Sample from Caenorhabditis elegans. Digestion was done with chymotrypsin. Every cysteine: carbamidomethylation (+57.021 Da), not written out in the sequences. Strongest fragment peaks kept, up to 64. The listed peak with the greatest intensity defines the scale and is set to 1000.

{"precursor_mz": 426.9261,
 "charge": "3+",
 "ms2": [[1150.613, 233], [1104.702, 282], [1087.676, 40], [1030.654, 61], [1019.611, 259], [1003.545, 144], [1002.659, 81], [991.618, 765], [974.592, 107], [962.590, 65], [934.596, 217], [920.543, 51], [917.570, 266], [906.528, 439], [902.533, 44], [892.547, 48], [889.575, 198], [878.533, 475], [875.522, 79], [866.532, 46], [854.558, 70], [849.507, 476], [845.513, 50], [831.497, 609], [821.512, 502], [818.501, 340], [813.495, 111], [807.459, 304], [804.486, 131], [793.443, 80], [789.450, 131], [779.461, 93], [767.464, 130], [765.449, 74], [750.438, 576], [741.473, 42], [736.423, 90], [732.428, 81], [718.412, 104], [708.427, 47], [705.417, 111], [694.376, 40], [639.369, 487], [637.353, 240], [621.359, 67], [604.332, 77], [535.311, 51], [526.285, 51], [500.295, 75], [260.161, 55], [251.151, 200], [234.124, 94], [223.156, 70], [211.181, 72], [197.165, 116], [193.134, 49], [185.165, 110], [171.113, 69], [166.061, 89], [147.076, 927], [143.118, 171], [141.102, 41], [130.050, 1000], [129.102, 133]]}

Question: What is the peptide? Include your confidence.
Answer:
1. LHRAGSKVIGIQ (prob. 99%)

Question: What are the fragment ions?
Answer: 147.076 (y1), 260.161 (y2), 251.151 (b2), 535.311 (b5), 750.438 (b7), 849.507 (b8), 962.590 (b9), 1019.611 (b10), 130.050 (y1-NH3), 604.332 (b6-H2O), 732.428 (b7-H2O), 831.497 (b8-H2O), 223.156 (a2), 821.512 (a8), 934.596 (a9), 991.618 (a10)

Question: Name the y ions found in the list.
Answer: y1 and y2.

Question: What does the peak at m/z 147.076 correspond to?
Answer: At m/z 147.076 the ion is y1, which denotes the last residue (Q), charge 1+.